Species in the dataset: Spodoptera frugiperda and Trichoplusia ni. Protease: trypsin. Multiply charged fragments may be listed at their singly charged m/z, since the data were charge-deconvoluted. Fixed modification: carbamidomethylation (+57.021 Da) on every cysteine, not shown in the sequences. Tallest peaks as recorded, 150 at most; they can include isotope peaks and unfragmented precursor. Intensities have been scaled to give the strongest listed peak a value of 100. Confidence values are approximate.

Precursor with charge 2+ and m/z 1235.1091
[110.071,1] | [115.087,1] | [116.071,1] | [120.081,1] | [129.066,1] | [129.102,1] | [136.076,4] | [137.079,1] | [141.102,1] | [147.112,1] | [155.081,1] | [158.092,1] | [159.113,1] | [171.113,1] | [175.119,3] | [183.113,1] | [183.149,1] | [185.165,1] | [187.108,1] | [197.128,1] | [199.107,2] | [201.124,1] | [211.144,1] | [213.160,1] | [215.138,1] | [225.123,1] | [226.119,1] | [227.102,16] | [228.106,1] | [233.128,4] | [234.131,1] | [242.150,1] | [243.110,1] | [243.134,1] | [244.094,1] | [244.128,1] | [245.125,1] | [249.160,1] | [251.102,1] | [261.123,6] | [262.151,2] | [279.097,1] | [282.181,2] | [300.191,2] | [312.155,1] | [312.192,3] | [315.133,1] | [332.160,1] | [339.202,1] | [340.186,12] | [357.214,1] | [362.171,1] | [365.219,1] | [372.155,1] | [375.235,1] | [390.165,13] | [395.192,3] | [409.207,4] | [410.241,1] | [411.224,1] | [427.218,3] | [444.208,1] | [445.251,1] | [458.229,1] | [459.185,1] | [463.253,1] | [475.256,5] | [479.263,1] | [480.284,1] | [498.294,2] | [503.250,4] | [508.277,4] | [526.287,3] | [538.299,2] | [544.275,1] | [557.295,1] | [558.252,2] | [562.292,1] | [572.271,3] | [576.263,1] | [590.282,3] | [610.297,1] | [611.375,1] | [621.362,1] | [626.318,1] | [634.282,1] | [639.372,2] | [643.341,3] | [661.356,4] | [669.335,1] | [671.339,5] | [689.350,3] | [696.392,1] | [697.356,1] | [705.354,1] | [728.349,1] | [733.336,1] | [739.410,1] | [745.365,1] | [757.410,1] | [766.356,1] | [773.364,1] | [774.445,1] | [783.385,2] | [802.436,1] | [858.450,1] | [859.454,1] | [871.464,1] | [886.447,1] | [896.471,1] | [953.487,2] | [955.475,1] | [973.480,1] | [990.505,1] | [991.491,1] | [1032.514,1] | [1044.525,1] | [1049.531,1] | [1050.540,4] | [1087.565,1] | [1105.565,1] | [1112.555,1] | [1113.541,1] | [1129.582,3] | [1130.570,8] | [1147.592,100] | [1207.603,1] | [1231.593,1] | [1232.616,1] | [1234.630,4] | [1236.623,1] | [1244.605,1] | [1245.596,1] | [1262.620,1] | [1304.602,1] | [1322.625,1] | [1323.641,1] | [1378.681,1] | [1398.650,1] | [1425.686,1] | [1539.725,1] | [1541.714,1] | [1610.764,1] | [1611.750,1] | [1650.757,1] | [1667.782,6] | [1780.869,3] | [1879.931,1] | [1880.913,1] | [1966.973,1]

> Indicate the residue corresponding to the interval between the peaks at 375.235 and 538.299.
Delta = 163.064; match: tyrosine (Y) (residue mass 163.063).

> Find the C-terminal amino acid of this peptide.
Arginine, written R.

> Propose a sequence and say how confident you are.
YPEISVIGANYDPPGLNMYLSR
P(correct): 99%
Alternatives: none found

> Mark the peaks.
int. GA	129.07
immonium Y	136.08
immonium Y isotope	137.08
int. PG	155.08
y1-NH3	158.09
int. SV-CO	159.11
int. IG	171.11
y1	175.12
int. IS-H2O	183.11
int. VI-CO	185.17
int. SV	187.11
int. PE-CO	199.11
int. IS	201.12
int. VI	213.16
int. EI-CO	215.14
int. EI-H2O	225.12
int. PE	227.10
int. PE isotope	228.11
a2	233.13
a2 isotope	234.13
int. IGA	242.15
b2-H2O	243.11
int. EI	243.13
y2-NH3	245.13
int. YD-CO	251.10
b2	261.12
y2	262.15
int. YD	279.10
int. ISV-H2O	282.18
int. ISV	300.19
int. PEI	340.19
int. SVIG	357.21
a3	362.17
int. PPGL	365.22
b3-H2O	372.16
y3	375.24
b3	390.17
int. PEIS	427.22
a4	475.26
int. PPGLN	479.26
b4	503.25
int. PEISV	526.29
y4	538.30
b5-H2O	572.27
b5	590.28
int. PEISVI	639.37
a6	661.36
y5	669.34
b6-H2O	671.34
b6	689.35
y6-NH3	766.36
a7	774.45
y6	783.39
b7	802.44
b8	859.45
y7	896.47
y8	953.49
y9	1050.54
y10-H2O	1129.58
y10-NH3	1130.57
y10	1147.59
b11	1207.60
y11-H2O	1244.61
y11-NH3	1245.60
y11	1262.62
b12	1322.63
y12	1425.69
y13	1539.73
y14	1610.76
y15-NH3	1650.76
y15	1667.78
y16	1780.87
y17	1879.93
y18	1966.97

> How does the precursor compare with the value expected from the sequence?
The calculated m/z comes out at 1235.1096, for an error of -0.4 ppm.